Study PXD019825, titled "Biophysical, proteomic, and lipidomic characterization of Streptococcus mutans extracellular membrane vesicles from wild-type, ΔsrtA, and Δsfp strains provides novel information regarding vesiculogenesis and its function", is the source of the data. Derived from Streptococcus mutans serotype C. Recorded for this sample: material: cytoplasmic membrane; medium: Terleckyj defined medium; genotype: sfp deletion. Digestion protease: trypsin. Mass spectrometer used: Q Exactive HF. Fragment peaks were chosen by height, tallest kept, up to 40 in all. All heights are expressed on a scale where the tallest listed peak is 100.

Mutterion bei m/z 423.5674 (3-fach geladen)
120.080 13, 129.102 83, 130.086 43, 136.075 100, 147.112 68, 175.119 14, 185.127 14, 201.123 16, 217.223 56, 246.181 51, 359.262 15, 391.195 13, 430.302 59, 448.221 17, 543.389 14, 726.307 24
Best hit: KFDGYDIALVK
Match probability: 0.99
Modified residues: none
Calculated monoisotopic mass: 1267.6812 Da
Precursor error: -0.7 ppm
Bonds covered: 7 of 10
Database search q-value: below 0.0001
Source protein: Transporter substrate-binding domain-containing protein (IGS65_005615, A0AAX1JZT6)
Location: 51-61
Measured neutral mass: 1267.680 Da
Residues whose order the peaks leave open: K1-D3, Y5-D6
Peak assignments:
147.112,y1 +K
246.181,y2 +V
359.262,y3 +L
430.302,y4 +A
543.389,y5 +I
391.195,b3 +KFD
448.221,b4 +G
726.307,b6 +YD
129.102,y1-H2O
130.086,y1-NH3
185.127,internal-IA
120.080,imm(F)
136.075,imm(Y)